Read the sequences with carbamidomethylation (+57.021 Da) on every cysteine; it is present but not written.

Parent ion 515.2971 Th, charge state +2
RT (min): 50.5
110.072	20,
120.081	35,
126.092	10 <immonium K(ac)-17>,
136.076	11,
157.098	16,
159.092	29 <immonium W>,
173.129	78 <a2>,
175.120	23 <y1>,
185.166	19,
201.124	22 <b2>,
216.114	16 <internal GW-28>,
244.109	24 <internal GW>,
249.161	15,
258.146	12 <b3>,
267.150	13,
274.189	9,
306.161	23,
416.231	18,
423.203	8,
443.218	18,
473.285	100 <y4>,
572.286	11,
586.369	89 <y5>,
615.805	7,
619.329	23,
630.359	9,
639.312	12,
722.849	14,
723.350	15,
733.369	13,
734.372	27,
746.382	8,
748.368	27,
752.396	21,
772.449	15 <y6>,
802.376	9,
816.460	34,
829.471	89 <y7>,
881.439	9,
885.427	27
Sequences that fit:
  SLGWIGAK(+42.01)R	near certain, 99%
Modifications: acetylation on K8
Precursor error: +2.8 ppm
Intensity explained: 52%
Order taken from the database: S1-L2, G6-K8

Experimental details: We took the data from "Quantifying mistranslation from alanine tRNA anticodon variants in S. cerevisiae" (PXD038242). The sample under study is from Saccharomyces cerevisiae. Sample conditions: material: cells; medium: medium lacking leucine and uracil. The sample was digested using trypsin. Mass spectrometer: Orbitrap Eclipse. Fragmentation method: HCD.